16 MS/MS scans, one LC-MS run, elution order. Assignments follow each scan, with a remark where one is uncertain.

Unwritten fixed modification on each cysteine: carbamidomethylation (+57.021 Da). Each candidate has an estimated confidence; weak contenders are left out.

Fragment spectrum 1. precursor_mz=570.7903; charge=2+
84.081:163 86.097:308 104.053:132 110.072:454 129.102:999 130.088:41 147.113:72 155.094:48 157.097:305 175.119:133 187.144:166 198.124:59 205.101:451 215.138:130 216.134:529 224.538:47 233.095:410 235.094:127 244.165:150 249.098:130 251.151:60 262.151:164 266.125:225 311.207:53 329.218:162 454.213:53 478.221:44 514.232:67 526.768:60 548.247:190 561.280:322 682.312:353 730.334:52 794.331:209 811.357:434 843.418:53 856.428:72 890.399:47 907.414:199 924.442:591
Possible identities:
  SKLEGFSESR via the M+1 peak - 0.99
Annotation: 175.119 [y1]; 262.151 [y2]; 478.221 [y4]; 682.312 [y6]; 811.357 [y7]; 924.442 [y8]; 526.768 [y9²⁺]; 216.134 [b2]; 329.218 [b3]; 794.331 [y7-NH3]; 907.414 [y8-NH3]; 454.213 [y8-NH3²⁺]; 198.124 [b2-H2O]; 311.207 [b3-H2O]; 561.280 [precursor-H2O²⁺]; 84.081 [Imm-K-NH3]; 86.097 [Imm-L/I]

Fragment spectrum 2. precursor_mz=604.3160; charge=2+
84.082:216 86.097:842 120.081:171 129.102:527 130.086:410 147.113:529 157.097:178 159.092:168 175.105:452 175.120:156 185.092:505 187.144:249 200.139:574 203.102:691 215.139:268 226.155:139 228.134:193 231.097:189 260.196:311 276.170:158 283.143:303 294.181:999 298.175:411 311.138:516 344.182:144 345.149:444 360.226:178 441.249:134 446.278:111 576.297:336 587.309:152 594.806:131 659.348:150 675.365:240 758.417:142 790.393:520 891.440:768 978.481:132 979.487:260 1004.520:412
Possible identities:
  TTLTDVSENVK via the M+1 peak - 0.99
Species: Psylliodes chrysocephalus
Annotation: 147.113 [y1]; 360.226 [y3]; 576.297 [y5]; 675.365 [y6]; 790.393 [y7]; 891.440 [y8]; 1004.520 [y9]; 203.102 [b2]; 129.102 [y1-H2O]; 130.086 [y1-NH3]; 185.092 [b2-H2O]; 298.175 [b3-H2O]; 175.105 [a2]; 594.806 [precursor-H2O²⁺]; 187.144 [internal TL-CO]; 215.139 [internal TL]; 84.082 [Imm-K-NH3]; 86.097 [Imm-L/I]

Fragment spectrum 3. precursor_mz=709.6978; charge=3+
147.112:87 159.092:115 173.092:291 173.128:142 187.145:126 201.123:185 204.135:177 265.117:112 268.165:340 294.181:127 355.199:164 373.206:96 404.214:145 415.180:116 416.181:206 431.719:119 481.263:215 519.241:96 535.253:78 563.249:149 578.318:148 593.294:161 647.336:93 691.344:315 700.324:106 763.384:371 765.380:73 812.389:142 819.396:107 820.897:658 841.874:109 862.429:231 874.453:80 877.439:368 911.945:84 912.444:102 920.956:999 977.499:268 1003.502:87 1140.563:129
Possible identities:
  ATISIDGNTLHEVQKDAEGK via the M+1 peak - 0.99
Species: Psylliodes chrysocephalus
Annotation: 147.112 [y1]; 204.135 [y2]; 404.214 [y4]; 519.241 [y5]; 647.336 [y6]; 1003.502 [y9]; 1140.563 [y10]; 763.384 [y14²⁺]; 820.897 [y15²⁺]; 877.439 [y16²⁺]; 920.956 [y17²⁺]; 977.499 [y18²⁺]; 173.092 [b2]; 373.206 [b4]; 812.389 [y15-NH3²⁺]; 911.945 [y17-H2O²⁺]; 912.444 [y17-NH3²⁺]; 268.165 [b3-H2O]; 355.199 [b4-H2O]; 173.128 [internal IS-CO]; 201.123 [internal IS]

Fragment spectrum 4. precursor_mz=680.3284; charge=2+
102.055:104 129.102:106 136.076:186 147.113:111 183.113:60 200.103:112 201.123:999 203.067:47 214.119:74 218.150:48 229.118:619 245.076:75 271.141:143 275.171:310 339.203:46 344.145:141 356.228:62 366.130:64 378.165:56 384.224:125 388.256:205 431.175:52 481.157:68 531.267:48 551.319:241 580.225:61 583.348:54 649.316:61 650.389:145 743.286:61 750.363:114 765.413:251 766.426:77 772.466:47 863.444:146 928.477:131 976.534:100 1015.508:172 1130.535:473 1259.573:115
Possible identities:
  VEDSYDVYIGAK via the M+1 peak - 0.99
Species: Psylliodes chrysocephalus
Annotation: 147.113 [y1]; 218.150 [y2]; 275.171 [y3]; 388.256 [y4]; 551.319 [y5]; 650.389 [y6]; 765.413 [y7]; 928.477 [y8]; 1015.508 [y9]; 1130.535 [y10]; 1259.573 [y11]; 229.118 [b2]; 344.145 [b3]; 431.175 [b4]; 129.102 [y1-H2O]; 201.123 [a2]; 203.067 [internal DS]; 245.076 [internal ED]; 366.130 [internal DSY]; 378.165 [internal YDV]; 481.157 [internal DSYD]; 102.055 [Imm-E]; 136.076 [Imm-Y]

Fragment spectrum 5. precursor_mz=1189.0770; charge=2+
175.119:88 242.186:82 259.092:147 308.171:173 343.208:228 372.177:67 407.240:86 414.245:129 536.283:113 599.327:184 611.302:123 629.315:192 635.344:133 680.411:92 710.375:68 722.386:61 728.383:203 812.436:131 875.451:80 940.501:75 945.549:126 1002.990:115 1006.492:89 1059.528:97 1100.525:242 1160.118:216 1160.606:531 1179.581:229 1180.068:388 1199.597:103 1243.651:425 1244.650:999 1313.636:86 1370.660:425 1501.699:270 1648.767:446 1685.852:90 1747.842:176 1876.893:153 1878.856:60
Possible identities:
  EEIKEVFMGNVCQGGVGQAPAR via the M+1 peak - 0.99
Species: Psylliodes chrysocephalus
Annotation: 175.119 [y1]; 343.208 [y3]; 414.245 [y4]; 599.327 [y6]; 812.436 [y9]; 940.501 [y10]; 1100.525 [y11]; 1199.597 [y12]; 1313.636 [y13]; 1370.660 [y14]; 1501.699 [y15]; 1648.767 [y16]; 1747.842 [y17]; 1876.893 [y18]; 1002.990 [y19²⁺]; 1059.528 [y20²⁺]; 259.092 [b2]; 372.177 [b3]; 629.315 [b5]; 728.383 [b6]; 875.451 [b7]; 1006.492 [b8]; 611.302 [b5-H2O]; 710.375 [b6-H2O]; 1180.068 [precursor-NH3²⁺]; 242.186 [internal IK]

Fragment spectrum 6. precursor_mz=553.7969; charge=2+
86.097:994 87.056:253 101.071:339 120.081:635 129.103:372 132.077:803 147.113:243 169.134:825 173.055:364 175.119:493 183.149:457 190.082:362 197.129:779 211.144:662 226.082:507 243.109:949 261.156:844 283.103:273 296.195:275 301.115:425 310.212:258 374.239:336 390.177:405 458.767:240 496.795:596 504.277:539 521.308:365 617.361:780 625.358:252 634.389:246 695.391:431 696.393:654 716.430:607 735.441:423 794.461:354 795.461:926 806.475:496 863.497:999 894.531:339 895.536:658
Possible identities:
  N(deam)GQATLFINK - 0.98
Species: Psylliodes chrysocephalus
Annotation: 147.113 [y1]; 261.156 [y2]; 374.239 [y3]; 521.308 [y4]; 634.389 [y5]; 735.441 [y6]; 806.475 [y7]; 173.055 [b2]; 301.115 [b3]; 129.103 [y1-H2O]; 504.277 [y4-NH3]; 617.361 [y5-NH3]; 458.767 [y8-H2O²⁺]; 283.103 [b3-H2O]; 86.097 [Imm-L/I]; 87.056 [Imm-N]; 101.071 [Imm-Q]; 120.081 [Imm-F]

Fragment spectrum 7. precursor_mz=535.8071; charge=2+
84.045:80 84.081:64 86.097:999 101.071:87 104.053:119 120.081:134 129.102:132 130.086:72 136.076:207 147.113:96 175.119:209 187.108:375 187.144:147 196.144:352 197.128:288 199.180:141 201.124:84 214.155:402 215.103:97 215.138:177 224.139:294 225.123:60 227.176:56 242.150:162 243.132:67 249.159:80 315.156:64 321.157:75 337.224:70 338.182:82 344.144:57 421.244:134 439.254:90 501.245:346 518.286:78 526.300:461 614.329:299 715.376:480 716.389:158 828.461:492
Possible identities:
  QLLTLYYR via the M+1 peak - 0.99
Species: Psylliodes chrysocephalus
Annotation: 175.119 [y1]; 338.182 [y2]; 501.245 [y3]; 614.329 [y4]; 715.376 [y5]; 828.461 [y6]; 242.150 [b2]; 321.157 [y2-NH3]; 224.139 [b2-H2O]; 225.123 [b2-NH3]; 337.224 [b3-H2O]; 439.254 [b4-NH3]; 101.071 [a1]; 214.155 [a2]; 526.300 [precursor-H2O²⁺]; 187.144 [internal LT-CO]; 197.128 [internal LT-H2O]; 199.180 [internal LL-CO]; 215.138 [internal LT]; 227.176 [internal LL]; 84.045 [Imm-Q-NH3]; 86.097 [Imm-L/I]; 136.076 [Imm-Y]

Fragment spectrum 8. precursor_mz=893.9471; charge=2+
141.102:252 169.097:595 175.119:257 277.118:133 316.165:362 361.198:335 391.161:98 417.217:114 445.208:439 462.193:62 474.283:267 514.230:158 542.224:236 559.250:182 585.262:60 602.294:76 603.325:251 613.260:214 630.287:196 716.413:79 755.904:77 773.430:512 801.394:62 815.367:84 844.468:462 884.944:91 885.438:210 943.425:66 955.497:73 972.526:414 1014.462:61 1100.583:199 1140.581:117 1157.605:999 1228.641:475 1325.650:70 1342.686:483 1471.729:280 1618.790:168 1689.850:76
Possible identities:
  PAFENAGQQAGLEIWR - 0.99
Species: Psylliodes chrysocephalus
Annotation: 175.119 [y1]; 361.198 [y2]; 474.283 [y3]; 603.325 [y4]; 716.413 [y5]; 773.430 [y6]; 844.468 [y7]; 972.526 [y8]; 1100.583 [y9]; 1157.605 [y10]; 1228.641 [y11]; 1342.686 [y12]; 1471.729 [y13]; 1618.790 [y14]; 169.097 [b2]; 316.165 [b3]; 445.208 [b4]; 559.250 [b5]; 630.287 [b6]; 815.367 [b8]; 943.425 [b9]; 1014.462 [b10]; 955.497 [y8-NH3]; 1140.581 [y10-NH3]; 1325.650 [y12-NH3]; 801.394 [y14-NH3²⁺]; 542.224 [b5-NH3]; 613.260 [b6-NH3]; 141.102 [a2]; 602.294 [a6]; 884.944 [precursor-H2O²⁺]; 885.438 [precursor-NH3²⁺]; 277.118 [internal FE]; 391.161 [internal FEN]

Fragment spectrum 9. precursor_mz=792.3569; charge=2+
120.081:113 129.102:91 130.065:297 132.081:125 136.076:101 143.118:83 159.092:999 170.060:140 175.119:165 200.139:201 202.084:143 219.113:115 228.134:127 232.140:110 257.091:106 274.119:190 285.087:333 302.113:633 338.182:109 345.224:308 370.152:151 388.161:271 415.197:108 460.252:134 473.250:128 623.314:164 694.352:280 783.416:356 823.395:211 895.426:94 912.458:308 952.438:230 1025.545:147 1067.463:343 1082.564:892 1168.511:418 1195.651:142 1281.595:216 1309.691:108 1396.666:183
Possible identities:
  WDLTDEEAYDLGR via the M+1 peak - 0.99
Species: Psylliodes chrysocephalus
Annotation: 175.119 [y1]; 232.140 [y2]; 345.224 [y3]; 460.252 [y4]; 623.314 [y5]; 694.352 [y6]; 823.395 [y7]; 952.438 [y8]; 1067.463 [y9]; 1168.511 [y10]; 1281.595 [y11]; 302.113 [b2]; 415.197 [b3]; 274.119 [a2]; 136.076 [Imm-Y]; 159.092 [Imm-W]

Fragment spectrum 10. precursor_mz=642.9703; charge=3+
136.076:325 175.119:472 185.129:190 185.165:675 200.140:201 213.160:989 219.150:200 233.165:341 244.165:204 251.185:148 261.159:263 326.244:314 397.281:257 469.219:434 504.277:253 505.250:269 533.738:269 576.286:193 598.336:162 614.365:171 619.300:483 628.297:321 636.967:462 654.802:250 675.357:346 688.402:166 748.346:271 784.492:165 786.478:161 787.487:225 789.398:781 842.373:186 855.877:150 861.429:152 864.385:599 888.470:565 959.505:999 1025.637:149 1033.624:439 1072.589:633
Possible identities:
  AKLEQTLDELEDSLER plus a calcium ion in place of two protons (+37.947 Da), site not determined - 0.40
  none of these - 0.60
Annotation: 175.119 [y1]; 504.277 [y4]; 619.300 [y5]; 748.346 [y6]; 861.429 [y7]; 864.385 [y14²⁺]; 200.140 [b2]; 469.219 [b8²⁺]; 533.738 [b9²⁺]; 654.802 [b11²⁺]; 855.877 [y14-NH3²⁺]; 636.967 [precursor-H2O³⁺]

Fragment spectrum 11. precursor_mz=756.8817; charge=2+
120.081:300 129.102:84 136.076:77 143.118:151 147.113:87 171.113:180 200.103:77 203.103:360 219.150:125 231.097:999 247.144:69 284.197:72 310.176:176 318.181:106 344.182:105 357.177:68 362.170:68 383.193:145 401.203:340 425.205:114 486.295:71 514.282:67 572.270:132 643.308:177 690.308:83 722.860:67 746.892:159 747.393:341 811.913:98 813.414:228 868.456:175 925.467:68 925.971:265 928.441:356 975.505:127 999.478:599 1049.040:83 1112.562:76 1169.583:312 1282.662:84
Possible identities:
  TEIGIAN(deam)GIAFDYK - 0.99
Species: Psylliodes chrysocephalus
Annotation: 147.113 [y1]; 310.176 [y2]; 425.205 [y3]; 572.270 [y4]; 643.308 [y5]; 813.414 [y7]; 928.441 [y8]; 999.478 [y9]; 1112.562 [y10]; 1169.583 [y11]; 1282.662 [y12]; 231.097 [b2]; 344.182 [b3]; 401.203 [b4]; 514.282 [b5]; 129.102 [y1-H2O]; 383.193 [b4-H2O]; 203.103 [a2]; 486.295 [a5]; 143.118 [internal IG-CO]; 171.113 [internal IG]; 284.197 [internal IGI]; 357.177 [internal GIAN(deam)]; 120.081 [Imm-F]; 136.076 [Imm-Y]

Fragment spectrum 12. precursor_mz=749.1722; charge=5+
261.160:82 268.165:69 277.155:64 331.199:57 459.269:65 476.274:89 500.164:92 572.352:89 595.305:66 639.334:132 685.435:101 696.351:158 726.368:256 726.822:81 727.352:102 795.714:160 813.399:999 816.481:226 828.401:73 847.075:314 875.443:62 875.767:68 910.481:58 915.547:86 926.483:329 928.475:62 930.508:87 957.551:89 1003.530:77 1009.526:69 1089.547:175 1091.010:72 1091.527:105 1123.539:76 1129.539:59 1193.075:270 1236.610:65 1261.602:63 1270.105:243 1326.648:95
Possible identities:
  TSGLNFNSHIGESLFHLHTYEPGLYISSYSLEK via the M+1 peak - 0.90
Species: Psylliodes chrysocephalus
Annotation: 476.274 [y4]; 639.334 [y5]; 726.368 [y6]; 813.399 [y7]; 926.483 [y8]; 1089.547 [y9]; 928.475 [y24³⁺]; 1193.075 [b21²⁺]; 795.714 [b21³⁺]; 1270.105 [b23²⁺]; 847.075 [b23³⁺]; 1326.648 [b24²⁺]; 1261.602 [b23-NH3²⁺]; 261.160 [internal LF]; 268.165 [internal PGL]; 277.155 [internal LY]

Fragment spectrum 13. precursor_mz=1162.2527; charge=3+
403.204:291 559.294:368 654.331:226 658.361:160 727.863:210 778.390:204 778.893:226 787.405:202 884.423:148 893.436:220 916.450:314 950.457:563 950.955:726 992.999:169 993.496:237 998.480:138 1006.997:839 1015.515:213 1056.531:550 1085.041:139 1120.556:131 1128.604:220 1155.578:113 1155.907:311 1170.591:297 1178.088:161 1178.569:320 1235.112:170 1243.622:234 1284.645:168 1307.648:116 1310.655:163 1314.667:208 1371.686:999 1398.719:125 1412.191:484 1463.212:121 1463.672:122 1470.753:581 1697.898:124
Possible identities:
  SLGCRPIASLDHFTTENLVGADLVEEVGVGGNR via the M+2 peak - 0.99
Species: Psylliodes chrysocephalus
Annotation: 403.204 [y4]; 559.294 [y6]; 658.361 [y7]; 787.405 [y8]; 916.450 [y9]; 1015.515 [y10]; 1128.604 [y11]; 1243.622 [y12]; 1314.667 [y13]; 1371.686 [y14]; 1470.753 [y15]; 1697.898 [y17]; 1170.591 [b11]; 1307.648 [b12]; 654.331 [b12²⁺]; 727.863 [b13²⁺]; 778.390 [b14²⁺]; 893.436 [b16²⁺]; 950.457 [b17²⁺]; 1006.997 [b18²⁺]; 1056.531 [b19²⁺]; 1085.041 [b20²⁺]; 1120.556 [b21²⁺]; 1178.088 [b22²⁺]; 998.480 [y10-NH3]; 884.423 [b16-H2O²⁺]; 1155.578 [precursor-H2O³⁺]; 1155.907 [precursor-NH3³⁺]; 778.893 [b14²⁺+i]; 950.955 [b17²⁺+i]

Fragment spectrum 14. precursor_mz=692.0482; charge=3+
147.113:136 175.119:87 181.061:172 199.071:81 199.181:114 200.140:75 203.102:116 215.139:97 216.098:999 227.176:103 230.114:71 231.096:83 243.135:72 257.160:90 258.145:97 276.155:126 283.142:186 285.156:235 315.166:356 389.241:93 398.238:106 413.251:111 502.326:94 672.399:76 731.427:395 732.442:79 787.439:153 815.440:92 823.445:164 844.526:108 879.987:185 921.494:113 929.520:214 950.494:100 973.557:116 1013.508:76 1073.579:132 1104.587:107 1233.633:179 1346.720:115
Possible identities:
  SQVLGNKIEMEITQLIEK via the M+1 peak - 0.99
Species: Psylliodes chrysocephalus
Annotation: 147.113 [y1]; 276.155 [y2]; 389.241 [y3]; 502.326 [y4]; 731.427 [y6]; 973.557 [y8]; 1104.587 [y9]; 1233.633 [y10]; 1346.720 [y11]; 823.445 [y14²⁺]; 879.987 [y15²⁺]; 929.520 [y16²⁺]; 216.098 [b2]; 315.166 [b3]; 258.145 [y2-H2O]; 199.071 [b2-NH3]; 199.181 [internal LI-CO]; 215.139 [internal IT]; 227.176 [internal LI]; 230.114 [internal TQ]; 243.135 [internal IE]; 285.156 [internal LGN]; 398.238 [internal QVLG]; 413.251 [internal LGNK]

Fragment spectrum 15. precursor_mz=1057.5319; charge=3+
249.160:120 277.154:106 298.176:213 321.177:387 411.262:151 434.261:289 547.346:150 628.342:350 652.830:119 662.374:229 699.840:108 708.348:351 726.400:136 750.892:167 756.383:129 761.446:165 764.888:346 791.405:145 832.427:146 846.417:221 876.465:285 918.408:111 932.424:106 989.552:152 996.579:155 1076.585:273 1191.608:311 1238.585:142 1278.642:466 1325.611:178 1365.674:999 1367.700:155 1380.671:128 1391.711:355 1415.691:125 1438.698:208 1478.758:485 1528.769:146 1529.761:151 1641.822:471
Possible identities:
  VPTISIDKTDGCQIYLSSDSLDVDIISSK via the M+1 peak - 0.99
Species: Psylliodes chrysocephalus
Annotation: 321.177 [y3]; 434.261 [y4]; 547.346 [y5]; 662.374 [y6]; 761.446 [y7]; 876.465 [y8]; 989.552 [y9]; 1076.585 [y10]; 1191.608 [y11]; 1278.642 [y12]; 1365.674 [y13]; 1478.758 [y14]; 1641.822 [y15]; 298.176 [b3]; 411.262 [b4]; 726.400 [b7]; 1415.691 [b13]; 708.348 [b13²⁺]; 1528.769 [b14]; 764.888 [b14²⁺]; 846.417 [b15²⁺]; 699.840 [b13-NH3²⁺]; 249.160 [internal IY-CO]; 277.154 [internal IY]; 1529.761 [b14+i]

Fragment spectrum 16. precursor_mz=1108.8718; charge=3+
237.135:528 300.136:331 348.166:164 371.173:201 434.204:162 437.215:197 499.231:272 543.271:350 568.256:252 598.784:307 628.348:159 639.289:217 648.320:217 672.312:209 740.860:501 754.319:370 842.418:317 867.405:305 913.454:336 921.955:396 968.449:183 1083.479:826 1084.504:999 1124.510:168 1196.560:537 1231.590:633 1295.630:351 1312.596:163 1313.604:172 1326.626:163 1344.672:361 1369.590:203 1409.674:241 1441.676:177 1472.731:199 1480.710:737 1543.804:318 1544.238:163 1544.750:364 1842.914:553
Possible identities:
  HVEAMADLTDIVNAPMAAQLFGNAGIEHMQK via the M+2 peak - 0.99
Species: Psylliodes chrysocephalus
Annotation: 543.271 [y4]; 672.312 [y5]; 842.418 [y7]; 913.454 [y8]; 1231.590 [y11]; 1344.672 [y12]; 1472.731 [y13]; 1842.914 [y17]; 921.955 [y17²⁺]; 237.135 [b2]; 437.215 [b4]; 568.256 [b5]; 639.289 [b6]; 754.319 [b7]; 867.405 [b8]; 434.204 [b8²⁺]; 968.449 [b9]; 1083.479 [b10]; 1196.560 [b11]; 598.784 [b11²⁺]; 1295.630 [b12]; 648.320 [b12²⁺]; 1409.674 [b13]; 1480.710 [b14]; 740.860 [b14²⁺]; 348.166 [b3-H2O]; 300.136 [internal APM]; 371.173 [internal APMA]; 499.231 [internal PMAAQ]

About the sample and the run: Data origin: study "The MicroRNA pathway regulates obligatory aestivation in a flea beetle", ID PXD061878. Sample from Psylliodes chrysocephalus. Sample details: material: whole body, adult females (pool of 4). Peptides were produced with trypsin as the protease. Setup: Q Exactive, HCD.